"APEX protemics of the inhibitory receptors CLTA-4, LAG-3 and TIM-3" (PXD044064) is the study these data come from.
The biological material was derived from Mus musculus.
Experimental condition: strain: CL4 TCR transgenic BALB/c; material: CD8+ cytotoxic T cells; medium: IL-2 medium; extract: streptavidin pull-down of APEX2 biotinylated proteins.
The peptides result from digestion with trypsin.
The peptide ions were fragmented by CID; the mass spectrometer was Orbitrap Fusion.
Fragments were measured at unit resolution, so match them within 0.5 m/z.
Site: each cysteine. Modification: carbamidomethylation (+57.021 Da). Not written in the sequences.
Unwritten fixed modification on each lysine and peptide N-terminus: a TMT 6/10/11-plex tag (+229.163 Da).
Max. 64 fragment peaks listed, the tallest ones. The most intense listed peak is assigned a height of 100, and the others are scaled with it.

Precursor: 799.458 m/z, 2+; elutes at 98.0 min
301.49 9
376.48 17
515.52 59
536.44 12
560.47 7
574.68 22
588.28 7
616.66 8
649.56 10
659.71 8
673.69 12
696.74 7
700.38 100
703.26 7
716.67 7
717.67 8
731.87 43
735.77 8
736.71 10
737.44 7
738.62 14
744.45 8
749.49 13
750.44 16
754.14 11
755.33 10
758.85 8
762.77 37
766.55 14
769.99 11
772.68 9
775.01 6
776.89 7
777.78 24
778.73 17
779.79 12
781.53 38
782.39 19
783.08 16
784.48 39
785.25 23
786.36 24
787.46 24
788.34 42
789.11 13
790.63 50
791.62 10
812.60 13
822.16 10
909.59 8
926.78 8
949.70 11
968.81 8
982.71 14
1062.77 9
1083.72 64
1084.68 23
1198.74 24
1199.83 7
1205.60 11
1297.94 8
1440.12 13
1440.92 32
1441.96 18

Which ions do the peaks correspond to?
1083.72 (y7), 515.52 (b3), 790.63 (precursor-H2O 2+), 1198.74 (y8), 1084.68 (y7 iso1), 376.48 (y1), 982.71 (y6), 812.60 (y4), 536.44 (y2), 673.69 (b5), 949.70 (b7), 649.56 (y3), 301.49 (b1), 1062.77 (b8), 1297.94 (y9), 616.66 (b4), 588.28 (a4), 1199.83 (y8 iso1)

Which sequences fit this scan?
AVDTGLYLCK
Estimated confidence: 99%
Close rivals: none close

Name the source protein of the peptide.
Cytotoxic T-lymphocyte protein 4 (Ctla4, P09793), residues 121 to 130.

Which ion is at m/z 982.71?
The ion y6 gives the peak at m/z 982.71; it corresponds to the last 6 residues (GLYLCK), charge 1+.

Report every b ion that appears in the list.
b1, b3, b4, b5, b7 and b8.